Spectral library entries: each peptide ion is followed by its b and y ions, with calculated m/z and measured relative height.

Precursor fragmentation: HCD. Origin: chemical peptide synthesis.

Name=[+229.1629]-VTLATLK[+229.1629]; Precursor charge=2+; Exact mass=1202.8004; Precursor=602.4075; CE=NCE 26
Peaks
329.239 (Intensität 80) <b1>
376.276 (Intensität 38) <y1>
430.286 (Intensität 24) <b2>
489.360 (Intensität 20) <y2>
543.370 (Intensität 32) <b3>
590.407 (Intensität 32) <y3>
614.407 (Intensität 34) <b4>
661.445 (Intensität 47) <y4>
715.455 (Intensität 21) <b5>
774.529 (Intensität 24) <y5>
828.539 (Intensität 18) <b6>
875.576 (Intensität 100) <y6>

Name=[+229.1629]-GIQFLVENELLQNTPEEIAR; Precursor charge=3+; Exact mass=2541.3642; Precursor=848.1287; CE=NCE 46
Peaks
175.119 (Intensität 25) <y1>
246.156 (Intensität 9) <y2>
287.192 (Intensität 10) <b1>
357.693 (Intensität 1) <y6²⁺>
359.240 (Intensität 11) <y3>
400.276 (Intensität 23) <b2>
488.283 (Intensität 12) <y4>
528.334 (Intensität 77) <b3>
617.325 (Intensität 4) <y5>
675.403 (Intensität 100) <b4>
714.378 (Intensität 24) <y6>
788.487 (Intensität 66) <b5>
815.426 (Intensität 5) <y7>
887.555 (Intensität 23) <b6>
929.469 (Intensität 10) <y8>
1016.598 (Intensität 11) <b7>
1057.527 (Intensität 7) <y9>
1130.641 (Intensität 5) <b8>
1170.611 (Intensität 6) <y10>
1259.683 (Intensität 4) <b9>
1283.695 (Intensität 2) <y11>

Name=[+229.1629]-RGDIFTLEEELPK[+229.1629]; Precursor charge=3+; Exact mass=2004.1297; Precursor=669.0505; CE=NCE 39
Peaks
237.168 (Intensität 15) <y2²⁺>
279.664 (Intensität 16) <b3²⁺>
336.206 (Intensität 3) <b4²⁺>
376.276 (Intensität 24) <y1>
386.271 (Intensität 2) <b1>
409.740 (Intensität 8) <b5²⁺>
460.264 (Intensität 16) <b6²⁺>
473.328 (Intensität 100) <y2>
516.806 (Intensität 10) <b7²⁺>
558.320 (Intensität 7) <b3>
581.327 (Intensität 29) <b8²⁺>
586.413 (Intensität 9) <y3>
645.848 (Intensität 26) <b9²⁺>
671.404 (Intensität 2) <b4>
710.370 (Intensität 21) <b10²⁺>
715.455 (Intensität 5) <y4>
766.912 (Intensität 2) <b11²⁺>
818.472 (Intensität 3) <b5>
844.498 (Intensität 4) <y5>
919.520 (Intensität 4) <b6>
973.540 (Intensität 2) <y6>
1032.604 (Intensität 2) <b7>
1161.646 (Intensität 3) <b8>
1290.689 (Intensität 2) <b9>
1419.732 (Intensität 2) <b10>

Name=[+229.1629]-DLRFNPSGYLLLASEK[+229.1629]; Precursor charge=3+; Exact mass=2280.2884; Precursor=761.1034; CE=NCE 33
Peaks
307.695 (Intensität 2) <b3²⁺>
345.197 (Intensität 7) <b1>
376.276 (Intensität 13) <y1>
438.250 (Intensität 3) <b5²⁺>
486.777 (Intensität 1) <b6²⁺>
505.318 (Intensität 8) <y2>
530.293 (Intensität 2) <b7²⁺>
558.804 (Intensität 7) <b8²⁺>
592.350 (Intensität 27) <y3>
640.335 (Intensität 30) <b9²⁺>
663.387 (Intensität 37) <y4>
696.877 (Intensität 46) <b10²⁺>
753.419 (Intensität 39) <b11²⁺>
761.451 (Intensität 100) <b4>
776.472 (Intensität 20) <y5>
809.961 (Intensität 17) <b12²⁺>
845.480 (Intensität 7) <b13²⁺>
875.494 (Intensität 2) <b5>
888.996 (Intensität 2) <b14²⁺>
889.556 (Intensität 10) <y6>
953.517 (Intensität 1) <b15²⁺>
969.057 (Intensität 6) <y15²⁺>
1002.640 (Intensität 2) <y7>
1116.600 (Intensität 1) <b8>
1279.663 (Intensität 3) <b9>
1392.747 (Intensität 2) <b10>
1505.831 (Intensität 2) <b11>

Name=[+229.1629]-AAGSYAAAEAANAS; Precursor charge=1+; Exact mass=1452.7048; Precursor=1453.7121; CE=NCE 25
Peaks
301.207 (Intensität 10) <b1>
372.244 (Intensität 11) <b2>
429.266 (Intensität 8) <b3>
516.298 (Intensität 12) <b4>
679.361 (Intensität 36) <b5>
750.398 (Intensität 58) <b6>
821.435 (Intensität 77) <b7>
892.473 (Intensität 71) <b8>
1021.515 (Intensität 100) <b9>
1092.552 (Intensität 88) <b10>
1153.512 (Intensität 5) <y13>
1163.589 (Intensität 83) <b11>
1277.632 (Intensität 52) <b12>
1348.669 (Intensität 71) <b13>

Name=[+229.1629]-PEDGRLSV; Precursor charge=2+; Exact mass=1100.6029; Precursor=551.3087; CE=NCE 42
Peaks
118.086 (Intensität 9) <y1>
205.118 (Intensität 25) <y2>
318.202 (Intensität 3) <y3>
392.711 (Intensität 42) <b5²⁺>
449.253 (Intensität 3) <b6²⁺>
456.266 (Intensität 28) <b2>
492.769 (Intensität 12) <b7²⁺>
531.325 (Intensität 100) <y5>
571.292 (Intensität 72) <b3>
628.314 (Intensität 17) <b4>
646.352 (Intensität 29) <y6>
775.394 (Intensität 5) <y7>
784.415 (Intensität 1) <b5>

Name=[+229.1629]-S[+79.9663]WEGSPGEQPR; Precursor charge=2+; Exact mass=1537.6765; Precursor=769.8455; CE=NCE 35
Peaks
175.119 (Intensität 41) <y1>
272.172 (Intensität 88) <y2>
342.177 (Intensität 2) <y6²⁺>
397.169 (Intensität 78) <b1>
400.230 (Intensität 87) <y3>
529.273 (Intensität 5) <y4>
583.248 (Intensität 3) <b2>
683.347 (Intensität 100) <y6>
769.312 (Intensität 9) <b4>
827.401 (Intensität 95) <y8>
856.344 (Intensität 10) <b5>
956.443 (Intensität 36) <y9>
1139.461 (Intensität 7) <b8>
1142.522 (Intensität 47) <y10>